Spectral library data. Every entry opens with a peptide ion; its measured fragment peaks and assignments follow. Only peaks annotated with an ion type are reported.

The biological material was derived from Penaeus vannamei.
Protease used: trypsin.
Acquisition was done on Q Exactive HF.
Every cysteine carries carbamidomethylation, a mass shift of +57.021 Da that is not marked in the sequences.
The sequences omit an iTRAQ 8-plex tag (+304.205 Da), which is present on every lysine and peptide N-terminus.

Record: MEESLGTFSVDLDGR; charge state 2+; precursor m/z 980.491
102.055 / 10 "immonium E"
175.119 / 31 "y1"
232.140 / 100 "y2"
436.250 / 33 "b1"
460.252 / 39 "y4"
694.334 / 19 "b3"
781.368 / 10 "b4"
971.982 / 10 "p-NH3(2+)"
1066.515 / 15 "y10"
1266.629 / 12 "y12"
1395.693 / 10 "y13"
1524.719 / 17 "y14"
Est. probability: 99%